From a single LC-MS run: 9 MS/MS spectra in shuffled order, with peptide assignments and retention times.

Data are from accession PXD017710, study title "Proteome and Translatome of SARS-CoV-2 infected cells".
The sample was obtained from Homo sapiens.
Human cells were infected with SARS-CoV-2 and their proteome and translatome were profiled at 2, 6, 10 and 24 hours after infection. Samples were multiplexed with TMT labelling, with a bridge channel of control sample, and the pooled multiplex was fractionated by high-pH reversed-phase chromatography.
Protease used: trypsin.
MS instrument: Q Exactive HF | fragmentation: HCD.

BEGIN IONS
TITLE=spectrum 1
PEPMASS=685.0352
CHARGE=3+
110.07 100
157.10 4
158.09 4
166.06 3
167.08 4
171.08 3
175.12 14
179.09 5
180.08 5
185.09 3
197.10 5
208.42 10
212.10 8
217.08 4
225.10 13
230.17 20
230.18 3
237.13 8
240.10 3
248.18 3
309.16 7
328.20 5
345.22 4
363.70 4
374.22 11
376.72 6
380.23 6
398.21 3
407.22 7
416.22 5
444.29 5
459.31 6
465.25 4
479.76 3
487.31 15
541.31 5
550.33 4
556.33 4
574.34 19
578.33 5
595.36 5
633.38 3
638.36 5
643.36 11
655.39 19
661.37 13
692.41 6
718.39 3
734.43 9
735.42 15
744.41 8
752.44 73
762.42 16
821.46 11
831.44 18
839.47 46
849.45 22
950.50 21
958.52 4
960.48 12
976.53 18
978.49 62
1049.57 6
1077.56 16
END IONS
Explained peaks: 110.07 -> immonium H, 157.10 -> int. VG, 158.09 -> y1-NH3, 167.08 -> int. SP-H2O, 175.12 -> y1, 185.09 -> int. SP, 197.10 -> int. HS-CO, 212.10 -> int. PN, 217.08 -> int. SE, 225.10 -> int. HS, 230.17 -> whole tag, 237.13 -> int. VH, 309.16 -> int. PPN, 328.20 -> y6²⁺, 345.22 -> y3, 374.22 -> b2, 376.72 -> y7²⁺, 444.29 -> y4, 459.31 -> a3, 465.25 -> int. PPNVG, 479.76 -> y9-H2O²⁺, 487.31 -> b3, 541.31 -> y5-NH3, 556.33 -> b4-H2O, 574.34 -> b4, 578.33 -> int. PPNVGL, 633.38 -> a5, 638.36 -> y6-NH3, 643.36 -> b5-H2O, 655.39 -> y6, 661.37 -> b5, 734.43 -> a6, 735.42 -> y7-NH3, 744.41 -> b6-H2O, 752.44 -> y7, 762.42 -> b6, 821.46 -> y8-H2O, 831.44 -> b7-H2O, 839.47 -> y8, 849.45 -> b7, 950.50 -> a8, 958.52 -> y9-H2O, 960.48 -> b8-H2O, 976.53 -> y9, 978.49 -> b8, 1049.57 -> a9, 1077.56 -> b9
Best match: [+229.1629]-GSISSTSEVHSPPNVGLR - almost certain
Recorded at 45.1 min

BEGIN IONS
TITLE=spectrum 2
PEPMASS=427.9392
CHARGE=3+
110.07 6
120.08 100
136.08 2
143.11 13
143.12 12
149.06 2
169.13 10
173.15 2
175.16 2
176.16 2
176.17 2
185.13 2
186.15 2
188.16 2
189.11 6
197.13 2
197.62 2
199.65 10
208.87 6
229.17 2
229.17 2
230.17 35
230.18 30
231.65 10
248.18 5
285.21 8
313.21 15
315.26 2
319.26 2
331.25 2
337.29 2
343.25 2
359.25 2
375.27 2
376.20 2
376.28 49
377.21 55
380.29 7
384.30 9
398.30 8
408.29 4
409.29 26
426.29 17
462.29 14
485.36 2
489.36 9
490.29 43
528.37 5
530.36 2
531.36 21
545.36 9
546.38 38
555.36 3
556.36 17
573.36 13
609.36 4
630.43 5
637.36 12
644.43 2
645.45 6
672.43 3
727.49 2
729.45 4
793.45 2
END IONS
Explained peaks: 120.08 -> immonium F, 230.17 -> whole tag, 359.25 -> y1-NH3, 376.28 -> y1, 377.21 -> b1, 426.29 -> b2-CH4SO, 462.29 -> a2, 489.36 -> y2, 490.29 -> b2, 546.38 -> y3, 573.36 -> b3-CH4SO, 609.36 -> a3, 637.36 -> b3, 645.45 -> y4, 672.43 -> b4-CH4SO, 729.45 -> b5-CH4SO, 793.45 -> b5
Best match: [+229.1629]-M[+15.9949]IFVGIK[+229.1629] - almost certain
Recorded at 84.0 min

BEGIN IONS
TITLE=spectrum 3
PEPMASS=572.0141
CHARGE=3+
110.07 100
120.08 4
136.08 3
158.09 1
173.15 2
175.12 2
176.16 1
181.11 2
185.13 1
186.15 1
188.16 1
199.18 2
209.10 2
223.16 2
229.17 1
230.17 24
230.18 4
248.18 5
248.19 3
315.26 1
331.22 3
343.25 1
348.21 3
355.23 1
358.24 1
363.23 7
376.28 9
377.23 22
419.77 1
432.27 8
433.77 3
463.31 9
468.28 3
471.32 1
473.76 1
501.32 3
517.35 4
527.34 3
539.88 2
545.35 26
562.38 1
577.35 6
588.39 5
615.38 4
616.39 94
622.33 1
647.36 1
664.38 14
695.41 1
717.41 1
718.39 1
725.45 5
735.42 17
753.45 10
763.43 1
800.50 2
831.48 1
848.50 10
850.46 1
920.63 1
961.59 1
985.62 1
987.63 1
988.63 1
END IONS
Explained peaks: 110.07 -> immonium H, 181.11 -> int. AH-CO, 185.13 -> int. LA, 209.10 -> int. AH, 223.16 -> y2-H2O²⁺, 230.17 -> whole tag, 331.22 -> b1, 376.28 -> y1, 377.23 -> b5²⁺, 432.27 -> b2, 433.77 -> b6²⁺, 463.31 -> y2, 517.35 -> a3, 527.34 -> b3-H2O, 545.35 -> b3, 577.35 -> y3, 588.39 -> a4, 616.39 -> b4, 647.36 -> y4-NH3, 664.38 -> y4, 717.41 -> y5-H2O, 718.39 -> y5-NH3, 725.45 -> a5, 735.42 -> y5, 753.45 -> b5, 831.48 -> y6-NH3, 848.50 -> y6, 961.59 -> y7
Best match: [+229.1629]-TTLAHIIASNSK[+229.1629] - almost certain
Recorded at 62.3 min

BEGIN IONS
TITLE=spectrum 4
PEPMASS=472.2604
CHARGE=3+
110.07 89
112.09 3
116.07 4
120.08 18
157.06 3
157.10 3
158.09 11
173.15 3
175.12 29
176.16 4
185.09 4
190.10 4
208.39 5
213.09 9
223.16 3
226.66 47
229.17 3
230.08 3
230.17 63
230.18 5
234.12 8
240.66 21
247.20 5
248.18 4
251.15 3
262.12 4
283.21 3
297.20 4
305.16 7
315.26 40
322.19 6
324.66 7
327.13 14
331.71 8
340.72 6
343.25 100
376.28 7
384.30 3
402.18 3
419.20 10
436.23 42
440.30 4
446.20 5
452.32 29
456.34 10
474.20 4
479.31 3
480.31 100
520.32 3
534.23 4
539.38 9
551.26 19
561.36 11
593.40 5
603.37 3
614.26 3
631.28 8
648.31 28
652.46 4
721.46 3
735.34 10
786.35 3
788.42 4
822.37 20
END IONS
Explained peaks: 110.07 -> immonium H, 112.09 -> immonium R-NH3, 120.08 -> immonium F, 157.10 -> int. SP-CO, 158.09 -> y1-NH3, 175.12 -> y1, 185.09 -> int. SP, 213.09 -> int. PD, 223.16 -> int. HL-CO, 230.08 -> int. DN, 230.17 -> whole tag, 234.12 -> int. NF-CO, 240.66 -> b2²⁺, 251.15 -> int. HL, 262.12 -> int. NF, 297.20 -> b3²⁺, 305.16 -> y2-NH3, 315.26 -> a1, 322.19 -> y2, 324.66 -> y5²⁺, 327.13 -> int. PDN, 331.71 -> b4-H2O²⁺, 340.72 -> b4²⁺, 343.25 -> b1, 419.20 -> y3-NH3, 436.23 -> y3, 452.32 -> a2, 474.20 -> int. PDNF, 480.31 -> b2, 534.23 -> y4-NH3, 551.26 -> y4, 593.40 -> b3, 631.28 -> y5-NH3, 648.31 -> y5, 735.34 -> y6, 822.37 -> y7
Best match: [+229.1629]-LHLSSPDNFR - almost certain
Recorded at 48.8 min

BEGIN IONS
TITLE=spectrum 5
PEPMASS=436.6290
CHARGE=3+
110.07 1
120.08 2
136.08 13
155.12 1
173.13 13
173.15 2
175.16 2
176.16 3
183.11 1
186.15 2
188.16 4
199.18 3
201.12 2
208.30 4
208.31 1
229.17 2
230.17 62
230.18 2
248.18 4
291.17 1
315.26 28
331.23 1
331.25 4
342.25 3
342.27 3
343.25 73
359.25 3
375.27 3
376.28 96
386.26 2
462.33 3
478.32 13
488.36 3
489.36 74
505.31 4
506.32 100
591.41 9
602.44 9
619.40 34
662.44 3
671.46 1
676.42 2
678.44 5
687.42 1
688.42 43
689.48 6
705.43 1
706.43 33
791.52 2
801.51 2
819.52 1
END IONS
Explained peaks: 136.08 -> immonium Y, 173.13 -> int. IS-CO, 183.11 -> int. IS-H2O, 201.12 -> int. IS, 230.17 -> whole tag, 315.26 -> a1, 343.25 -> b1, 359.25 -> y1-NH3, 376.28 -> y1, 478.32 -> a2, 489.36 -> y2, 506.32 -> b2, 591.41 -> a3, 602.44 -> y3, 619.40 -> b3, 671.46 -> y4-H2O, 678.44 -> a4, 688.42 -> b4-H2O, 689.48 -> y4, 706.43 -> b4, 791.52 -> a5, 801.51 -> b5-H2O, 819.52 -> b5
Best match: [+229.1629]-IYISLLK[+229.1629] - almost certain
Recorded at 114.0 min

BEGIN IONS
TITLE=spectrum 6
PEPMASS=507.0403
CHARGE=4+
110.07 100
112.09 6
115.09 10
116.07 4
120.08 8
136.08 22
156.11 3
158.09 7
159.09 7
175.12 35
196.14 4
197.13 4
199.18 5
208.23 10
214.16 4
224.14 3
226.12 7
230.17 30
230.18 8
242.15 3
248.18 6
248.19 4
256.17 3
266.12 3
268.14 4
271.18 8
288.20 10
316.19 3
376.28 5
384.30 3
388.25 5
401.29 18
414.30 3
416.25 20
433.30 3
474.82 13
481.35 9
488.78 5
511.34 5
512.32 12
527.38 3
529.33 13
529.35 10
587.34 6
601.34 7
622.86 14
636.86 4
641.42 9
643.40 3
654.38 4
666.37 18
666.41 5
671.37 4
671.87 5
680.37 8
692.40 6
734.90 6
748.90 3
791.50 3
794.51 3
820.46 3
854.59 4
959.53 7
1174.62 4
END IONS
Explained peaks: 110.07 -> immonium H, 112.09 -> immonium R-NH3, 136.08 -> immonium Y, 158.09 -> y1-NH3, 159.09 -> immonium W, 175.12 -> y1, 214.16 -> int. QL-CO, 226.12 -> int. PQ, 230.17 -> whole tag, 242.15 -> int. QL, 266.12 -> int. HQ, 271.18 -> y2-NH3, 288.20 -> y2, 388.25 -> a1, 401.29 -> y3, 416.25 -> b1, 488.78 -> b5²⁺, 511.34 -> y4-H2O, 512.32 -> y4-NH3, 529.33 -> b2, 529.35 -> y4, 601.34 -> b7²⁺, 636.86 -> b8²⁺, 666.41 -> y5, 671.37 -> b9-H2O²⁺, 671.87 -> b9-H2O²⁺ 13C, 680.37 -> b9²⁺, 692.40 -> b3, 748.90 -> b10²⁺, 820.46 -> b4, 959.53 -> b5-NH3
Best match: [+229.1629]-WLYQRPQASHQLLR - almost certain
Recorded at 52.5 min

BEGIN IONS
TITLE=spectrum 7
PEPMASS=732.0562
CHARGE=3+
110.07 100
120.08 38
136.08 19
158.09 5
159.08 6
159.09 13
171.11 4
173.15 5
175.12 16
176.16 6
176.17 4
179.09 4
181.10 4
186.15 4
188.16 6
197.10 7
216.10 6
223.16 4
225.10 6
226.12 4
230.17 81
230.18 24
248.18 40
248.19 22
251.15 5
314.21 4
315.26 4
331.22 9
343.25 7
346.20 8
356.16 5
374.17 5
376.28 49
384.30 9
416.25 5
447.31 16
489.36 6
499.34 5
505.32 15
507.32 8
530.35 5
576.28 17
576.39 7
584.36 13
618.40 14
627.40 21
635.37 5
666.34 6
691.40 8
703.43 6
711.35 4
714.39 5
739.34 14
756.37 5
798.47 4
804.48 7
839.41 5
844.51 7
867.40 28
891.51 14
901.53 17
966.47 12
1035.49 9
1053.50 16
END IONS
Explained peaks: 110.07 -> immonium H, 136.08 -> immonium Y, 159.09 -> immonium W, 197.10 -> int. SH-CO, 223.16 -> int. HL-CO, 225.10 -> int. SH, 230.17 -> whole tag, 251.15 -> int. HL, 376.28 -> y1, 416.25 -> b1, 505.32 -> y2, 576.28 -> b2, 618.40 -> y3, 711.35 -> a3, 739.34 -> b3, 804.48 -> y4, 839.41 -> a4, 867.40 -> b4, 891.51 -> y5, 966.47 -> b5, 1035.49 -> b6-H2O, 1053.50 -> b6
Best match: [+229.1629]-WC[+57.0215]YQVSHLSWLEK[+229.1629] - almost certain
Recorded at 107.5 min

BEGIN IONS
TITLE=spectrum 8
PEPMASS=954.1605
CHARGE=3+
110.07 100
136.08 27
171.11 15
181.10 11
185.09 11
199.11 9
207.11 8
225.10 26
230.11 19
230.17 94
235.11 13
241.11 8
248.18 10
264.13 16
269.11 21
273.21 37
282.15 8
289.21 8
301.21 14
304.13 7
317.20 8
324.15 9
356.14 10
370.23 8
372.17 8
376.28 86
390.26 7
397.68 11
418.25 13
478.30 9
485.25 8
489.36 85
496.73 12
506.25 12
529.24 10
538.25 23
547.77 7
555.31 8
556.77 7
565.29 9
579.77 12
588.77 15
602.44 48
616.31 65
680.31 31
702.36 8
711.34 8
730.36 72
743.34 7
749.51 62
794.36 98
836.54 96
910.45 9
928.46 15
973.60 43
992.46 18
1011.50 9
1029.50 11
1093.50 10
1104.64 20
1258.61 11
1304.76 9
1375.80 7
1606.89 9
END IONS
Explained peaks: 110.07 -> immonium H, 136.08 -> immonium Y, 171.11 -> int. PT-CO, 181.10 -> int. PT-H2O, 199.11 -> int. PT, 207.11 -> int. YA-CO, 225.10 -> int. HS, 230.11 -> int. TQ, 230.17 -> whole tag, 235.11 -> int. YA, 241.11 -> int. MH-CO, 269.11 -> int. MH, 289.21 -> a1, 317.20 -> b1, 356.14 -> int. MHS, 372.17 -> int. HSF, 376.28 -> y1, 390.26 -> a2, 418.25 -> b2, 478.30 -> y6-H2O²⁺, 485.25 -> int. HSFI, 489.36 -> y2, 565.29 -> b3, 602.44 -> y3, 616.31 -> b4-CH4SO, 680.31 -> b4, 730.36 -> b5-CH4SO, 749.51 -> y4, 794.36 -> b5, 836.54 -> y5, 928.46 -> b7-CH4SO, 973.60 -> y6, 992.46 -> b7, 1029.50 -> b8-CH4SO, 1093.50 -> b8, 1104.64 -> y7, 1258.61 -> b10-CH4SO, 1304.76 -> y9, 1375.80 -> y10
Best match: [+229.1629]-STM[+15.9949]DNPTTTQYASLMHSFILK[+229.1629] - almost certain
Recorded at 115.9 min

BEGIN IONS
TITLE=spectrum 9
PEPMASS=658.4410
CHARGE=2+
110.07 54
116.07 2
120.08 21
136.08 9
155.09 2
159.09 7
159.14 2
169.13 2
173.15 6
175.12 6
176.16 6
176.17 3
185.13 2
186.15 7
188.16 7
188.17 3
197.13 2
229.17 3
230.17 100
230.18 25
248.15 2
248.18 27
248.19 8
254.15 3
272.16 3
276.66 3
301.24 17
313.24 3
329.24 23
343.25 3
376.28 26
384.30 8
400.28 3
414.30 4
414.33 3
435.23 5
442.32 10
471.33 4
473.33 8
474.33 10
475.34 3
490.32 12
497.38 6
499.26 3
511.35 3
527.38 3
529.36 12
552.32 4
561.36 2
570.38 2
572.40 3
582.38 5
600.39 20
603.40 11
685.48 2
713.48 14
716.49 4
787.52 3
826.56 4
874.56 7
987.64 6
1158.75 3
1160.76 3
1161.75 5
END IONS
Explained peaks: 230.17 -> whole tag, 254.15 -> int. LSA-H2O, 272.16 -> int. LSA, 301.24 -> a1, 329.24 -> b1, 376.28 -> y1, 414.33 -> a2, 442.32 -> b2, 490.32 -> y2, 511.35 -> b3-H2O, 529.36 -> b3, 572.40 -> a4, 582.38 -> b4-H2O, 600.39 -> b4, 603.40 -> y3, 685.48 -> a5, 713.48 -> b5, 716.49 -> y4, 787.52 -> y5, 826.56 -> b6, 874.56 -> y6, 987.64 -> y7
Best match: [+229.1629]-VLSAIINK[+229.1629] - almost certain
Recorded at 96.1 min